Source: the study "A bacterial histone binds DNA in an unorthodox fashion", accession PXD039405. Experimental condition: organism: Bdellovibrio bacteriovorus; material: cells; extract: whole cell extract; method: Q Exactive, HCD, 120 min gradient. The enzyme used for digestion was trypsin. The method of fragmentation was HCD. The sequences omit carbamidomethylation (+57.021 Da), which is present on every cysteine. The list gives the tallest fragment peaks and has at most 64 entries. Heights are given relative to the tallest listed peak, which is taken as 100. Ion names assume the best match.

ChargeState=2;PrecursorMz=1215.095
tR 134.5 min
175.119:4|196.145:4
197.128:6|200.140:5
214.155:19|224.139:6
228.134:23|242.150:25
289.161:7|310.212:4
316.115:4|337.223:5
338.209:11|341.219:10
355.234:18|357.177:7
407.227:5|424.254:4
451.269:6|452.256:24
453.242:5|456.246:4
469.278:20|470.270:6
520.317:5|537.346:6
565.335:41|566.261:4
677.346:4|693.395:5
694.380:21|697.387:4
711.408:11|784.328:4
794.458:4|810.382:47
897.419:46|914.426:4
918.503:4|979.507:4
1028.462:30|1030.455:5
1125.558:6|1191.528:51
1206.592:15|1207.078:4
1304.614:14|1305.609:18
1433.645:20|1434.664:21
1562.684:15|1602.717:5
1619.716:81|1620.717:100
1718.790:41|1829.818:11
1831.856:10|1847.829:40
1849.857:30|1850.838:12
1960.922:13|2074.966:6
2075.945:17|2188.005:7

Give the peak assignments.
175.119: y1+, 200.140: internal LN-CO, 214.155: a2+, 224.139: b2-H2O+, 228.134: internal LN, 242.150: b2+, 289.161: y2+, 316.115: internal GEE, 337.223: b3-H2O+, 338.209: b3-NH3+, 341.219: internal LLN, 355.234: b3+, 357.177: internal NIE, 451.269: b4-H2O+, 452.256: b4-NH3+, 456.246: internal NIEV, 469.278: b4+, 565.335: b5-NH3+, 566.261: y4+, 693.395: b6-H2O+, 694.380: b6-NH3+, 711.408: b6+, 810.382: y6+, 897.419: y7+, 979.507: b9-NH3+, 1028.462: y8+, 1125.558: b10+, 1191.528: y9+, 1206.592: parent-NH3++, 1304.614: y10+, 1305.609: y10+ 13C, 1433.645: y11+, 1562.684: y12+, 1602.717: y13-NH3+, 1619.716: y13+, 1620.717: y13+ 13C, 1718.790: y14+, 1829.818: y15-H2O+, 1847.829: y15+, 1960.922: y16+, 2074.966: y17+, 2188.005: y18+

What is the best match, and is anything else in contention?
- QLLNIEVGEEIYMSPFNYNR: very high, 99%

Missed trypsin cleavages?
There are none.

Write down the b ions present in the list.
b2, b3, b4, b6 and b10.

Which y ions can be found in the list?
y1, y2, y4, y6, y7, y8, y9, y10, y11, y12, y13, y14, y15, y16, y17 and y18.

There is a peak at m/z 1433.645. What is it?
Ion y11+ is the peak at m/z 1433.645: the last 11 residues (EIYMSPFNYNR), charge 1+.